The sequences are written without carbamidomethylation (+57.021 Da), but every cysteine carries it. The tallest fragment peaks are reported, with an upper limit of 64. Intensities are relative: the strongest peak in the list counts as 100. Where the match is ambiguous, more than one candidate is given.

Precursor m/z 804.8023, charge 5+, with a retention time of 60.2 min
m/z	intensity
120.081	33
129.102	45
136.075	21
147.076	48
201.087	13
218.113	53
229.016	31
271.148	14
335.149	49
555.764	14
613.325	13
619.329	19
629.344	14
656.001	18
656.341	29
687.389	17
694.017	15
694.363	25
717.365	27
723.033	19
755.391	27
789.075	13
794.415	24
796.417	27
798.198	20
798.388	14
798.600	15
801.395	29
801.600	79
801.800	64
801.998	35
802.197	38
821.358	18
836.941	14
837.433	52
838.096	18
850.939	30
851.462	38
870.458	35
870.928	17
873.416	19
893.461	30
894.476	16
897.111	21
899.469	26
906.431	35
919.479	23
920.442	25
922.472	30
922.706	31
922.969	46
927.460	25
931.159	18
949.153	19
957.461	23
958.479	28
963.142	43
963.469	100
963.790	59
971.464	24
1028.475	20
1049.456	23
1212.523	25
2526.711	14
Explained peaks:
- y2 +CR, 335.149
- y6, 821.358
- y7 +V, 920.442
- y8 +E, 1049.456
- y9 +Y, 1212.523
- y14 2+, 870.928
- y15 2+ +I, 927.460
- b6, 687.389
- b14 2+, 794.415
- b15 2+ +L, 850.939
- b16 2+ +H, 919.479
- b16 3+, 613.325
- b17 3+ +Q, 656.001
- b18 3+ +N, 694.017
- b19 3+ +S, 723.033
- prec-NH3 5+, 801.395
- imm. Y, 136.075
- b17 3+ 13C, 656.341
- prec-NH3 5+ 13C, 801.600
- prec-NH3 5+ 13C2, 801.800
- prec-NH3 5+ 13C3, 801.998
Sequence: KRATTEDRNTALETLHQNSITQVSIYEVDKQDCR (confidence 90%)
Mods: only the fixed ones
Molecular formula: C166H275N53O61S
Monoisotopic mass: 4018.9767 Da
Mass error: -0.4 ppm
Share of listed intensity explained: 32%
Backbone bonds with an ion: 13 of 33
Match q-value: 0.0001
Residues the ladder does not order: K1-E6, D7-T14, T21-I25, D29-D32, C33-R34

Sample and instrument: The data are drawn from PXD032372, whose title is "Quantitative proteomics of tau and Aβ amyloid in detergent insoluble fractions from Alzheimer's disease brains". The sample material stems from Homo sapiens. Recorded for this sample: material: frontal cortex; clinical group: Alzheimer's disease. Cleaved with Lys-N. The instrument was Orbitrap Eclipse, and the fragmentation method was HCD.